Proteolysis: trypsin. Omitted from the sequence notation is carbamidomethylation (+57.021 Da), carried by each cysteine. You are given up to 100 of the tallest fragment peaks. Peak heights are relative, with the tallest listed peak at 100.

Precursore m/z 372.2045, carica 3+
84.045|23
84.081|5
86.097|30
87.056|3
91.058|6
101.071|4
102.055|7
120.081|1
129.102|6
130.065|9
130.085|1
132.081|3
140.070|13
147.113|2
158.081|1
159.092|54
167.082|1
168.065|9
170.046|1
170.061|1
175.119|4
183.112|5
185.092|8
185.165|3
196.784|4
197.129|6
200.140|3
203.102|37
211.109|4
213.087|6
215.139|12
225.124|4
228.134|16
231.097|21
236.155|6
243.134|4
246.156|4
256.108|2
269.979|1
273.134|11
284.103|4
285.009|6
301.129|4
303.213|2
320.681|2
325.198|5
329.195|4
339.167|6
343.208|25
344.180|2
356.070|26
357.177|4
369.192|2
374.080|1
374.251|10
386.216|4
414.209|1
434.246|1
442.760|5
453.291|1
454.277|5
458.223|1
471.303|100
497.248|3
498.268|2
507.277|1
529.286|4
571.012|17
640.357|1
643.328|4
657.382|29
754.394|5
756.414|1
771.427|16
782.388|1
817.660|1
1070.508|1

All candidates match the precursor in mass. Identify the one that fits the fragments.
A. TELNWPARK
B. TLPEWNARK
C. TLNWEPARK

TELNWPARK, choice A. For the b and y ions, the match counts are 14 for A, 5 for B and 7 for C.

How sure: 0.99
Annotation:
m/z 471.303: y4
m/z 159.092: W immonium
m/z 203.102: a2
m/z 86.097: L/I immonium
m/z 657.382: y5
m/z 84.045: E-H2O immonium
m/z 231.097: b2
m/z 771.427: y6
m/z 228.134: LN internal
m/z 215.139: EL-CO internal
m/z 273.134: NW-CO internal
m/z 374.251: y3
m/z 102.055: E immonium
m/z 129.102: y1-H2O
m/z 236.155: y4++
m/z 339.167: ELN-H2O internal
m/z 213.087: b2-H2O
m/z 325.198: PAR internal
m/z 442.760: y7++
m/z 754.394: y6-NH3
m/z 84.081: K-NH3 immonium
m/z 454.277: y4-NH3
m/z 386.216: y6++
m/z 225.124: EL-H2O internal
m/z 357.177: ELN internal
m/z 301.129: NW internal
m/z 243.134: EL internal
m/z 329.195: y5++
m/z 87.056: N immonium
m/z 200.140: LN-CO internal
m/z 320.681: y5-NH3++
m/z 344.180: b3
m/z 303.213: y2
m/z 147.113: y1
m/z 507.277: y8++
m/z 453.291: y4-H2O
m/z 458.223: b4
m/z 434.246: y7-NH3++
m/z 130.085: y1-NH3
m/z 640.357: y5-NH3